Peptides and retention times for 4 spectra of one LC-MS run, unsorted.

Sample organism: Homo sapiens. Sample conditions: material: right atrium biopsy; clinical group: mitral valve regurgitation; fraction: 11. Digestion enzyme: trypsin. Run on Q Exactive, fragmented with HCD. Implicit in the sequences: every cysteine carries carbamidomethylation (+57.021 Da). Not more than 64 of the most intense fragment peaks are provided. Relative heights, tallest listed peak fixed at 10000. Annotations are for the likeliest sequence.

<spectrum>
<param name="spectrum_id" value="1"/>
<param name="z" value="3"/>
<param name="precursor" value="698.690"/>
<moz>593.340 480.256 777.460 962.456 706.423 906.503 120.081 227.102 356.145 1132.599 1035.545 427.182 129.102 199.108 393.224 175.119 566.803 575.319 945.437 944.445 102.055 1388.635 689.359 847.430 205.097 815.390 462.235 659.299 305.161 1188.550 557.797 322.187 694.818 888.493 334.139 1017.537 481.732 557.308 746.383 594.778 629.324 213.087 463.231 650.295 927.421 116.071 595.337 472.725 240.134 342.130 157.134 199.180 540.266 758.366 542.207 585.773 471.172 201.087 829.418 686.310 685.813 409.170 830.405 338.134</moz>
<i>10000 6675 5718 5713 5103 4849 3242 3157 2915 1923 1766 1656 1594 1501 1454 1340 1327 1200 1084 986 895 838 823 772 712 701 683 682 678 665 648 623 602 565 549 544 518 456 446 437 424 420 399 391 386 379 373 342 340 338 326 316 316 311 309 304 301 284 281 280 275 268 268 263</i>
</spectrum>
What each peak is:
y1 +R 175.119
y2 +F 322.187
y3 +A 393.224
y4 +S 480.256
y5 +L 593.340
y6 +I 706.423
y7 +A 777.460
y8 +E 906.503
y9 +E 1035.545
y10 +P 1132.599
y10++ 566.803
b2 +FG 205.097
b3 +E 334.139
b4 +K 462.235
b5 +L 575.319
b6 +N 689.359
b7 +G 746.383
b8 +T 847.430
b9 +D 962.456
b9++ 481.732
b11 +PE 1188.550
b11++ 594.778
b12++ +E 659.299
b13 +A 1388.635
b13++ 694.818
y2-NH3 305.161
y4-NH3 463.231
y8-H2O 888.493
y9-H2O 1017.537
y10-H2O++ 557.797
b5-H2O 557.308
b8-H2O 829.418
b8-NH3 830.405
b9-H2O 944.445
b9-NH3 945.437
b9-H2O++ 472.725
b11-H2O++ 585.773
b12-H2O++ 650.295
b13-H2O++ 685.813
b13-NH3++ 686.310
internal PE-CO 199.108
internal EA 201.087
internal DP 213.087
internal PE 227.102
internal PEE-H2O 338.134
internal DPE 342.130
internal PEE 356.145
internal PEEA 427.182
internal DPEE 471.172
internal PEEAI 540.266
imm(E) 102.055
imm(F) 120.081
Proposed peptide: FGEKLNGTDPEEAILSAFR
Est. probability: 0.99
RT: 54.9 min

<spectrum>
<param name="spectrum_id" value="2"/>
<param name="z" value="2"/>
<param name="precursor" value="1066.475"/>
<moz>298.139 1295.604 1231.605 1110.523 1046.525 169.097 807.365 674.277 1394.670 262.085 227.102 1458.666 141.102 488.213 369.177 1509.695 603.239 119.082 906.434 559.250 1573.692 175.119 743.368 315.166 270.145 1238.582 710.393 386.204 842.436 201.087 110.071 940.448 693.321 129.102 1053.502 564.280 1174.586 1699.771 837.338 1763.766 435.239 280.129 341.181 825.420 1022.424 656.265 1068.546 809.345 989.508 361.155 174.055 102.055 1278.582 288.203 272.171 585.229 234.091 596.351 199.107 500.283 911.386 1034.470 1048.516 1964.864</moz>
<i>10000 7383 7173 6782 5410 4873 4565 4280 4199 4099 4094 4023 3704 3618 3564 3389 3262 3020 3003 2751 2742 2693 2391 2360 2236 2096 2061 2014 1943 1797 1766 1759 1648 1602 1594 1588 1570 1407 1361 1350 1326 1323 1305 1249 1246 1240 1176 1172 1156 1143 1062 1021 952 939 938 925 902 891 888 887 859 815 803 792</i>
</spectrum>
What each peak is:
y1 +R 175.119
y2 +I 288.203
y3 +M(ox) 435.239
y4 +E 564.280
y5 +E 693.321
y6 +N 807.365
y7 +V 906.434
y8 +F 1053.502
y9 +G 1110.523
y10 +Q 1238.582
y11 +G 1295.604
y12 +Y 1458.666
y13 +D 1573.692
y14 +W(kyn) 1763.766
b2 +AP 169.097
b3 +E 298.139
b4 +A 369.177
b5 +W(kyn) 559.250
b6 +D 674.277
b7 +Y 837.338
b9 +GQ 1022.424
y4-CH4SO 500.283
y6-CH4SO 743.368
y7-CH4SO 842.436
y8-CH4SO 989.508
y9-CH4SO 1046.525
y10-CH4SO 1174.586
y11-CH4SO 1231.605
y11-NH3 1278.582
y12-CH4SO 1394.670
y13-CH4SO 1509.695
y14-CH4SO 1699.771
b3-H2O 280.129
b6-H2O 656.265
a2 141.102
a3 270.145
a4 341.181
a7 809.345
precursor-CH4SO++ 1034.470
internal PE-CO 199.107
internal EA 201.087
internal PE 227.102
internal PEAW(kyn) 488.213
internal PEAW(kyn)D 603.239
imm(E) 102.055
Proposed peptide: APEAW(kyn)DYGQGFVNEEM(ox)IR
Est. probability: 0.90
RT: 49.4 min

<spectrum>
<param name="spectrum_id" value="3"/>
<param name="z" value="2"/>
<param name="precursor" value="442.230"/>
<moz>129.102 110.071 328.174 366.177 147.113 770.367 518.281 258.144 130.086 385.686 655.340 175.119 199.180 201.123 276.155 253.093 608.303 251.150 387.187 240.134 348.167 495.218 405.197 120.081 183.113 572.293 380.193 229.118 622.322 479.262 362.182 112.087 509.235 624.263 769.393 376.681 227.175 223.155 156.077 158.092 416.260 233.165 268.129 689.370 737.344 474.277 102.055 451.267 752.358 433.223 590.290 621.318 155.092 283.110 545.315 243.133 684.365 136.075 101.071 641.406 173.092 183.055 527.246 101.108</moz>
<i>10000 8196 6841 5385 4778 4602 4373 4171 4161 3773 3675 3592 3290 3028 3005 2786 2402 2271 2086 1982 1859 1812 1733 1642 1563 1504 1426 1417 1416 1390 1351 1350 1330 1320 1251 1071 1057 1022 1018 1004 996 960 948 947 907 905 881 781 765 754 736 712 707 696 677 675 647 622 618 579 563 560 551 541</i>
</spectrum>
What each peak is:
y1 +K 147.113
y2 +E 276.155
y3 +E 405.197
y4 +L 518.281
y5 +H 655.340
y5++ 328.174
y6 +D 770.367
y6++ 385.686
b2 +LD 229.118
b3 +H 366.177
b4 +L 479.262
b4++ 240.134
b5 +E 608.303
b6 +E 737.344
y1-H2O 129.102
y1-NH3 130.086
y2-H2O 258.144
y3-H2O 387.187
y6-H2O 752.358
y6-H2O++ 376.681
b3-H2O 348.167
b5-H2O 590.290
a2 201.123
a4 451.267
precursor-H2O++ 433.223
internal HL-CO 223.155
internal LE 243.133
internal HL 251.150
internal DH 253.093
internal HLE-H2O 362.182
internal HLE 380.193
internal DHLE 495.218
internal HLEE 509.235
imm(K) 101.108
imm(E) 102.055
imm(H) 110.071
Proposed peptide: LDHLEEK
Est. probability: 0.99
RT: 9.1 min

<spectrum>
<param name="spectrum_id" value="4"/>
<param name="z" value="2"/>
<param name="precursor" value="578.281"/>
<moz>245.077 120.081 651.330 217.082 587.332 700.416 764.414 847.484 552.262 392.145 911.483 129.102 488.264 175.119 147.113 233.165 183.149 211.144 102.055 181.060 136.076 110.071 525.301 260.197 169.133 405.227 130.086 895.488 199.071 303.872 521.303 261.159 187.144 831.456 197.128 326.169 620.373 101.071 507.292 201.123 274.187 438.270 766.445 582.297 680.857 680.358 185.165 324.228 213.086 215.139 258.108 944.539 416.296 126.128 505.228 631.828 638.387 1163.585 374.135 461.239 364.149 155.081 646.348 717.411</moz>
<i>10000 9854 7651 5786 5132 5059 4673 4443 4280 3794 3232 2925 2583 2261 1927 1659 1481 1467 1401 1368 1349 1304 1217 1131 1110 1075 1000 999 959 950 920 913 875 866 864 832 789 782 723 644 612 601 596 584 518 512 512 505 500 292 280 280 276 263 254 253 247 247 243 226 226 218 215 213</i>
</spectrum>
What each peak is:
y1 +R 175.119
y2 +V 274.187
y3 +M 405.227
y4 +M(ox) 552.262
y5 +V 651.330
y5++ 326.169
y6 +L 764.414
y7 +F 911.483
b2 +DE 245.077
b3 +F 392.145
b4 +L 505.228
y4-CH4SO 488.264
y5-CH4SO 587.332
y6-CH4SO 700.416
y7-CH4SO 847.484
b3-H2O 374.135
a2 217.082
a3 364.149
internal FL-CO 233.165
internal FL 261.159
imm(E) 102.055
imm(F) 120.081
Proposed peptide: DEFLVM(ox)MVR
Est. probability: 0.95
RT: 49.6 min